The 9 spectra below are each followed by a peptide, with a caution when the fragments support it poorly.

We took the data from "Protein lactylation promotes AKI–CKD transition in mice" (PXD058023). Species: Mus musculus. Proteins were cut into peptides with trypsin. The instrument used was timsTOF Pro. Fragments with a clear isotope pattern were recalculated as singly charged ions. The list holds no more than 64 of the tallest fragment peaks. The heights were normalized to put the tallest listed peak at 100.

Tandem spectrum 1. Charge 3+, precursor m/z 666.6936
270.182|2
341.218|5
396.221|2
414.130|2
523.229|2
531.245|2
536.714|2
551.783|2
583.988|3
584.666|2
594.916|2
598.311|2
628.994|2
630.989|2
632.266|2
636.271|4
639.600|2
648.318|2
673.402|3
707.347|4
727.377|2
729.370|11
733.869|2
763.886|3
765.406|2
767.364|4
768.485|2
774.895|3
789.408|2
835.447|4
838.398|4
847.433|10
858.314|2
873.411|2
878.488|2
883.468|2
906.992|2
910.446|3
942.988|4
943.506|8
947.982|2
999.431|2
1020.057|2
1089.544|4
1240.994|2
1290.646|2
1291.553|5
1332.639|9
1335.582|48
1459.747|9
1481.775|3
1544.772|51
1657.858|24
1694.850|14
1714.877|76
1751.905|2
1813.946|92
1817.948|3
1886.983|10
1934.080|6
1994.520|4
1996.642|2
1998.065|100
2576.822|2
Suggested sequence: IAVGISGAIQHLAGM[Oxidation]KDSK[hydroxyisobutyryl]
Chance of being right: 30%
Competing matches: IAVGISGAIQHLAGM[Oxidation]K[hydroxyisobutyryl]DSK (10%)
The doubt is over which residue is modified.
Annotation under the best match: VGI internal at 270.182; b4+ at 341.218; y13++ at 729.370; y14-H2O++ at 763.886; y6+ at 767.364; y7+ at 838.398; b18++ at 883.468; y18++ at 942.988; y14+ at 1544.772; y15+ at 1657.858; y16+ at 1714.877; y17+ at 1813.946; precursor+ at 1998.065

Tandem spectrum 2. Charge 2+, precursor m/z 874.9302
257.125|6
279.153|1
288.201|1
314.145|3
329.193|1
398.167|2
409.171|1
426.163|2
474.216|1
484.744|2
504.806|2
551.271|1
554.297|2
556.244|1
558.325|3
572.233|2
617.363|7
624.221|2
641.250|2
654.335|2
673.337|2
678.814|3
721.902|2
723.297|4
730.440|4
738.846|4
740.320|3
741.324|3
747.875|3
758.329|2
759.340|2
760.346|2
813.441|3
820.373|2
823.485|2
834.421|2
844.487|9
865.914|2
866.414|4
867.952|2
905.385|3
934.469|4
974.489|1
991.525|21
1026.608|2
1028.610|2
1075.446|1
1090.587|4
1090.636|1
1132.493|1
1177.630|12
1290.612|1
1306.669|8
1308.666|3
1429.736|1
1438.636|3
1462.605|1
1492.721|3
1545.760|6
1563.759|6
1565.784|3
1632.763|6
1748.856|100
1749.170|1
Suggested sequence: ANAGEESVM[Oxidation]NLDK[hydroxyisobutyryl]LR
Chance of being right: 90%
Competing matches: none in contention
Annotation: b3+ at 257.125; y2+ at 288.201; b4+ at 314.145; b5-NH3+ at 426.163; b6+ at 572.233; y4+ at 617.363; b7-H2O+ at 641.250; y5+ at 730.440; b8-H2O+ at 740.320; b8+ at 758.329; y6+ at 844.487; precursor-H2O++ at 865.914; precursor-NH3++ at 866.414; b9+ at 905.385; y7-NH3+ at 974.489; y7+ at 991.525; y8+ at 1090.587; b11+ at 1132.493; y9+ at 1177.630; y10+ at 1306.669; y12+ at 1492.721; y13-H2O+ at 1545.760; y13+ at 1563.759; precursor+ at 1748.856

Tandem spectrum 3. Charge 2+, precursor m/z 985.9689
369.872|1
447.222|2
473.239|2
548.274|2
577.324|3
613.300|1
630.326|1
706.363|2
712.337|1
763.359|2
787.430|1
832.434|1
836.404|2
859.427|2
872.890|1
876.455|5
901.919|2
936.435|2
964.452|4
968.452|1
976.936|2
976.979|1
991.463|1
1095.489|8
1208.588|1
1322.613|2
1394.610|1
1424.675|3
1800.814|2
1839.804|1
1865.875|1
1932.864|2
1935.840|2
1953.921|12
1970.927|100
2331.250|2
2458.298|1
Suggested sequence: VAEFTTNLMEEEEK[hydroxyisobutyryl]SK
Chance of being right: 80%
Competing matches: none in contention
Annotation: b4+ at 447.222; b5+ at 548.274; y4+ at 577.324; y5+ at 706.363; y11++ at 712.337; b7+ at 763.359; y13++ at 836.404; b8-NH3+ at 859.427; b8+ at 876.455; y15++ at 936.435; y7+ at 964.452; precursor-H2O++ at 976.979; y8+ at 1095.489; y9+ at 1208.588; y10+ at 1322.613; b12+ at 1394.610; y14+ at 1800.814; precursor+ at 1970.927

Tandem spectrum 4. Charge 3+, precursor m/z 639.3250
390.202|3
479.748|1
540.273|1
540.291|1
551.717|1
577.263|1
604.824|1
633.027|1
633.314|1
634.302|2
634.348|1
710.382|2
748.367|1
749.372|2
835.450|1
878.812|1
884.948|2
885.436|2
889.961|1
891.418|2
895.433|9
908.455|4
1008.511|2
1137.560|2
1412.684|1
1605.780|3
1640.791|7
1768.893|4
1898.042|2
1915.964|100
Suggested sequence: FKDIFQEIFDK[Carboxymethyl]HYK
Chance of being right: 70%
Competing matches: none in contention
Annotation: b6++ at 390.202; y9++ at 633.314; y5+ at 748.367; y13++ at 884.948; b13++ at 885.436; b7-NH3+ at 891.418; y6+ at 895.433; b7+ at 908.455; y7+ at 1008.511; y8+ at 1137.560; y10+ at 1412.684; y12+ at 1640.791; y13+ at 1768.893; precursor+ at 1915.964

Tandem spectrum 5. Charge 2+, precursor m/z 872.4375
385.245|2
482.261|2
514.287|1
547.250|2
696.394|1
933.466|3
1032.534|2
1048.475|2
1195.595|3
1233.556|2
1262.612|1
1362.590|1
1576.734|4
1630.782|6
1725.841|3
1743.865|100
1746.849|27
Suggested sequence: LPDGVTINYK[hydroxyisobutyryl]SYC[Carbamidomethyl]K
Chance of being right: 35%
Competing matches: none in contention
Annotation: b5+ at 482.261; b7+ at 696.394; y7+ at 1048.475; y9+ at 1262.612; y13+ at 1630.782; precursor+ at 1743.865

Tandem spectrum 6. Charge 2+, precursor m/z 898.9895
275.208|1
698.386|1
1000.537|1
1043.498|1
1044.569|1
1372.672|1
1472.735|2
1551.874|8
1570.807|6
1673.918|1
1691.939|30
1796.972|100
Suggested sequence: LLVVDK[hydroxyisobutyryl]ETDEFFKK
Chance of being right: 40%
Competing matches: none in contention
Annotation: y2+ at 275.208; y5+ at 698.386; y8+ at 1043.498; y10+ at 1372.672; y12+ at 1570.807; precursor+ at 1796.972

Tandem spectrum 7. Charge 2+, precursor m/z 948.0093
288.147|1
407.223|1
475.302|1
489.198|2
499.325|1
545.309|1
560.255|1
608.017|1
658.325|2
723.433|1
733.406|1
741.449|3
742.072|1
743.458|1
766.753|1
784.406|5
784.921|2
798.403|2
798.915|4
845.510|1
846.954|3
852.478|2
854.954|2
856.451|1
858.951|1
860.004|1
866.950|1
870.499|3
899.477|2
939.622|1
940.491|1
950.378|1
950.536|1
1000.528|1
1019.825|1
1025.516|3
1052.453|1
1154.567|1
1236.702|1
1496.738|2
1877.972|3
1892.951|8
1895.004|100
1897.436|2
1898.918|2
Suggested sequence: VSIVQK[hydroxyisobutyryl]EYEGLESSLK
Chance of being right: 40%
Competing matches: none in contention
Annotation: b6-H2O+ at 723.433; y7+ at 733.406; b6+ at 741.449; y13++ at 798.403; b7-H2O+ at 852.478; y14++ at 854.954; b7+ at 870.499; y9+ at 1025.516; y10+ at 1154.567; y12+ at 1496.738; precursor+ at 1895.004

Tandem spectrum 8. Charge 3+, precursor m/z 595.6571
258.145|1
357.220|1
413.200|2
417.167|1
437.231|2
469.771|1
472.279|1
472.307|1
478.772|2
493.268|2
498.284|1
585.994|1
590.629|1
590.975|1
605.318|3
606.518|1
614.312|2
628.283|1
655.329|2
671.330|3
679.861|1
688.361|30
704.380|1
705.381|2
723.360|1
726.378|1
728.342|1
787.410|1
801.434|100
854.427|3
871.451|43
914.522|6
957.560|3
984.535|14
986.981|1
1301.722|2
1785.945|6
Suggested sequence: KIDQEGK[Lactyl]IPVDTLEK
Chance of being right: 40%
Competing matches: none in contention
Annotation: y2-H2O+ at 258.145; PVDT internal at 413.200; y4-H2O+ at 472.279; y5+ at 605.318; b5+ at 614.312; PVDTLE internal at 655.329; b6+ at 671.330; y6+ at 704.380; y7+ at 801.434; b7-NH3+ at 854.427; b7+ at 871.451; y8+ at 914.522; b8+ at 984.535

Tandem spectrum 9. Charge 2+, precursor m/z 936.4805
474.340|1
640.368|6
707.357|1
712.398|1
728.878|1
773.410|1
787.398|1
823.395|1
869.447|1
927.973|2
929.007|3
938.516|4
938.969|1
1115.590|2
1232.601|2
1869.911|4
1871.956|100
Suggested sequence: IIEQC[Carbamidomethyl]LNK[hydroxyisobutyryl]M[Oxidation]PPGEIK
Chance of being right: 40%
Competing matches: none in contention
Annotation: y6+ at 640.368; y7+ at 787.398; y13++ at 823.395; precursor-NH3++ at 927.973; y9+ at 1115.590; b9+ at 1232.601; precursor+ at 1871.956